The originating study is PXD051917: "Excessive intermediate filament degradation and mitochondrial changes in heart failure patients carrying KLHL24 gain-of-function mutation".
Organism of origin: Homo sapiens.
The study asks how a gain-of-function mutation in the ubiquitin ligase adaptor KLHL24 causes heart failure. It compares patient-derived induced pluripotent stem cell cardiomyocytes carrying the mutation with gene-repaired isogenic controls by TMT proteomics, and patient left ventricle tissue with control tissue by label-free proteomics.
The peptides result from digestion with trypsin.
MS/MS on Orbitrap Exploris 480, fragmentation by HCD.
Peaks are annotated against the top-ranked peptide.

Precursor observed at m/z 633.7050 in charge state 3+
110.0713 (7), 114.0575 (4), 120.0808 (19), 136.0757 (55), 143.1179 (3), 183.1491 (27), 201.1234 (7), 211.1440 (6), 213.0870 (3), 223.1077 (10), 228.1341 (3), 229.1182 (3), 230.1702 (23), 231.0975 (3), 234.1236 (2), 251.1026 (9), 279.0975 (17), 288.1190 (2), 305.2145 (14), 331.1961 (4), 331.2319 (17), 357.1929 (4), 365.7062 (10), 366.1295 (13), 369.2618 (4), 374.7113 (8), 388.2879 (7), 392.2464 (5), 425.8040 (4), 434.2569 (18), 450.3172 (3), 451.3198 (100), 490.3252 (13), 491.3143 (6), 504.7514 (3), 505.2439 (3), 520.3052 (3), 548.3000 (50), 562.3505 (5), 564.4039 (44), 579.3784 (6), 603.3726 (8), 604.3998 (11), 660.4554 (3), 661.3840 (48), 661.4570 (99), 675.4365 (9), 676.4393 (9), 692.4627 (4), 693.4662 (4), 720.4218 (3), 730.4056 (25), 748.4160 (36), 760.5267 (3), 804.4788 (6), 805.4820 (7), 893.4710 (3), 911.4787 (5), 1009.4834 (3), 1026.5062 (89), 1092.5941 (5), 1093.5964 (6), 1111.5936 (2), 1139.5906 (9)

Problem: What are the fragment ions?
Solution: 451.3198 [y(1)+]; 564.4039 [y(2)+]; 661.4570 [y(3)+]; 331.2319 [y(3)++]; 760.5267 [y(4)+]; 434.2569 [b(1)+]; 548.3000 [b(2)+]; 661.3840 [b(3)+]; 748.4160 [b(4)+]; 911.4787 [b(5)+]; 1026.5062 [b(6)+]; 1139.5906 [b(7)+]; 730.4056 [b(4)-H2O+]; 893.4710 [b(5)-H2O+]; 1009.4834 [b(6)-NH3+]; 520.3052 [a(2)+]; 720.4218 [a(4)+]; 1111.5936 [a(7)+]; 183.1491 [internal-PL-CO]; 201.1234 [internal-LS]; 211.1440 [internal-PL]; 223.1077 [internal-SY-CO]; 228.1341 [internal-NL]; 229.1182 [internal-DL]; 251.1026 [internal-SY]; 279.0975 [internal-YD]; 366.1295 [internal-SYD]; 136.0757 [immonium Y]; 305.2145 [intact tag]

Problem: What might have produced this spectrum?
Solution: [TMTpro]-ENLSYDLVPLK[TMTpro] (very high, 99%)
Likely co-fragmented peptide: [TMTpro]-SVLAETEGILQK[TMTpro], 3+, precursor 632.71. Ions: 491.3143 [b(2)+]; 579.3784 [y(2)+]; 604.3998 [b(3)+]; 675.4365 [b(4)+]; 692.4627 [y(3)+]; 804.4788 [b(5)+]